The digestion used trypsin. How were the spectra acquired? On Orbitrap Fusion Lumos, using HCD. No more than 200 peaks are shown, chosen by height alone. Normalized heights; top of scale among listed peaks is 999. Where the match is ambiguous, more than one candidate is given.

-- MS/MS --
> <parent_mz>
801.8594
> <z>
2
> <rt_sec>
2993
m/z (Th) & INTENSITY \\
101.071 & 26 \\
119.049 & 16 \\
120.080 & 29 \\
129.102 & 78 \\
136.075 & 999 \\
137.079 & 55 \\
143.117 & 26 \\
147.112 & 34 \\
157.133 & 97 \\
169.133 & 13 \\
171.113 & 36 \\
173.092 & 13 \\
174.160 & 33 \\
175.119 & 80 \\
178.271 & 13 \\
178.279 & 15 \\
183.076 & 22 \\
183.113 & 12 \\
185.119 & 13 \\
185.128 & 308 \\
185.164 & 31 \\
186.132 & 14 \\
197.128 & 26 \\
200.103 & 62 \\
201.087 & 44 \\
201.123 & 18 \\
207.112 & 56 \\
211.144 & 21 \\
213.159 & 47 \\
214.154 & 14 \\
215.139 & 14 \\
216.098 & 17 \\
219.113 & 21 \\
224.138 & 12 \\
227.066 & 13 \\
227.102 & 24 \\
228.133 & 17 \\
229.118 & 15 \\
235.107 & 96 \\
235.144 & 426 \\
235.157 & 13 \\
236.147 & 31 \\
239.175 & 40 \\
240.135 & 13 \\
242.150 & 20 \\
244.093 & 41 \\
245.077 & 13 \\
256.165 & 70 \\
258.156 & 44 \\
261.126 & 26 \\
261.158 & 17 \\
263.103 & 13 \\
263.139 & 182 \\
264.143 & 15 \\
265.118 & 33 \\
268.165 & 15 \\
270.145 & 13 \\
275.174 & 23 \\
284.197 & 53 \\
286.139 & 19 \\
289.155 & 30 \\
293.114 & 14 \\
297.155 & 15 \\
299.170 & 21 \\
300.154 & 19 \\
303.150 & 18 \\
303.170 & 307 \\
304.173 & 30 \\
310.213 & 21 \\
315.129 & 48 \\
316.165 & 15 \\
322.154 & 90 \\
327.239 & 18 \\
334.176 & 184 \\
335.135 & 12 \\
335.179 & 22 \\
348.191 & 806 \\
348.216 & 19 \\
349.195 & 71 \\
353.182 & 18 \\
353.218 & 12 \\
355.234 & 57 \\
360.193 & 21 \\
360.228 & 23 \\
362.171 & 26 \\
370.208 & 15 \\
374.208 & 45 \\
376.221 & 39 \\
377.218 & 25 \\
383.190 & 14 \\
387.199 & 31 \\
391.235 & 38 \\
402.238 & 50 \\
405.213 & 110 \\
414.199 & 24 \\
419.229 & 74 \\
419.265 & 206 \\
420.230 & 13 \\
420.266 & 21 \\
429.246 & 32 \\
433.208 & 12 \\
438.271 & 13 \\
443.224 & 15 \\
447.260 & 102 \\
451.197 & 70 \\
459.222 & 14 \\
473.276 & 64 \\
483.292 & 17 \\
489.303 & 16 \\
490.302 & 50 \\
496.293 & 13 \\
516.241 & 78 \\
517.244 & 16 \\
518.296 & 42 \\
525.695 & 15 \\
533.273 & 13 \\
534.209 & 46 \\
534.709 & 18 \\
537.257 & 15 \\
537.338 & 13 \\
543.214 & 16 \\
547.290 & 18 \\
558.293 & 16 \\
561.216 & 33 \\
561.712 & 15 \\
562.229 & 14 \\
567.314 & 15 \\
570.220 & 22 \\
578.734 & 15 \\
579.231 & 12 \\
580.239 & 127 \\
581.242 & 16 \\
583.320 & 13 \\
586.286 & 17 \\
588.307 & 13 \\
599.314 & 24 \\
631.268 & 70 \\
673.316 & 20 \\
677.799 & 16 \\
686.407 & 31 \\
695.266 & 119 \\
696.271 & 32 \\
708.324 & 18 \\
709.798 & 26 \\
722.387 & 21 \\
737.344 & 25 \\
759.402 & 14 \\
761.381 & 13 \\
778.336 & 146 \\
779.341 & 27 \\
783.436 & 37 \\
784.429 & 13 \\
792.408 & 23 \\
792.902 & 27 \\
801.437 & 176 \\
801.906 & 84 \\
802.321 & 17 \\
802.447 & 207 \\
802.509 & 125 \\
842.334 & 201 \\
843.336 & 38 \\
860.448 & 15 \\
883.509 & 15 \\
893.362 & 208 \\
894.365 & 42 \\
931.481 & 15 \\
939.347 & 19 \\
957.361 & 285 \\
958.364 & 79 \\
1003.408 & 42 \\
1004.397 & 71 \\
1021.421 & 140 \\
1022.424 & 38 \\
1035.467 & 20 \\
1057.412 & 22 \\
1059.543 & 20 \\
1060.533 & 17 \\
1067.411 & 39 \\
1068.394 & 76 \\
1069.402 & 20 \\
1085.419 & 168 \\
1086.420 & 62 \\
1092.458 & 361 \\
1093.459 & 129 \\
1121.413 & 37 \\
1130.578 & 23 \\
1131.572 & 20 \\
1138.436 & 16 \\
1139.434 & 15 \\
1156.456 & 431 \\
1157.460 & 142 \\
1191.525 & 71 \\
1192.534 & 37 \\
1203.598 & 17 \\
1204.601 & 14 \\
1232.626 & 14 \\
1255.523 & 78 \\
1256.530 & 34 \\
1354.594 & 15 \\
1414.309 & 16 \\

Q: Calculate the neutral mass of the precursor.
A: 1601.704 Da = 2 × (m/z − 1.00728).

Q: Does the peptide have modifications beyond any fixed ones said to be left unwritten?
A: Yes (oxidation on M12).

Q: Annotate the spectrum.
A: 175.12 = y1 +R; 322.15 = y2 +M(ox); 451.20 = y3 +E; 580.24 = y4 +E; 695.27 = y5 +D; 842.33 = y6 +F; 957.36 = y7 +D; 1085.42 = y8 +Q; 543.21 = y8^2; 1156.46 = y9 +A; 578.73 = y9^2; 1255.52 = y10 +V; 709.80 = y11^2 +Y; 185.13 = b2 +LA; 348.19 = b3 +Y; 447.26 = b4 +V; 518.30 = b5 +A; 761.38 = b7 +QD; 258.16 = y2-64; 387.20 = y3-64; 516.24 = y4-64; 562.23 = y4-18; 631.27 = y5-64; 778.34 = y6-64; 893.36 = y7-64; 939.35 = y7-18; 1021.42 = y8-64; 1067.41 = y8-18; 1068.39 = y8-17; 534.21 = y8-18^2; 1092.46 = y9-64; 1138.44 = y9-18; 570.22 = y9-17^2; 1191.53 = y10-64; 1354.59 = y11-64; 677.80 = y11-64^2; 429.25 = b4-18; 157.13 = a2; 419.27 = a4; 490.30 = a5; 143.12 = VA-28 internal; 171.11 = VA internal; 200.10 = AQ internal; 207.11 = AY-28 internal; 216.10 = QD-28 internal; 227.07 = DE-18 internal; 235.11 = AY internal; 235.14 = YV-28 internal; 244.09 = QD internal; 245.08 = DE internal; 263.10 = DF internal; 263.14 = YV internal; 299.17 = VAQ internal; 315.13 = AQD internal; 334.18 = AYV internal; 405.21 = AYVA internal; 414.20 = VAQD internal; 101.07 = Q immonium; 120.08 = F immonium; 136.08 = Y immonium; 137.08 = Y immonium isotope; 186.13 = b2 isotope; 236.15 = YV-28 internal isotope; 264.14 = YV internal isotope; 335.18 = AYV internal isotope; 349.20 = b3 isotope; 420.27 = a4 isotope; 517.24 = y4-64 isotope; 534.71 = y8-18^2 isotope; 579.23 = y9^2 isotope; 581.24 = y4 isotope; 696.27 = y5 isotope; 779.34 = y6-64 isotope; 843.34 = y6 isotope; 894.37 = y7-64 isotope; 958.36 = y7 isotope; 1022.42 = y8-64 isotope; 1069.40 = y8-17 isotope; 1086.42 = y8 isotope; 1093.46 = y9-64 isotope; 1139.43 = y9-18 isotope; 1157.46 = y9 isotope; 1192.53 = y10-64 isotope; 1256.53 = y10 isotope

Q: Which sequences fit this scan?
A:
* LAYVAQDFDEEM(ox)R (prob. 0.99)

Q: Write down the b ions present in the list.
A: b2, b3, b4, b5 and b7.

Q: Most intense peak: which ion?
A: The peak at m/z 136.075 is the ion Y immonium, which here means the immonium ion of tyrosine.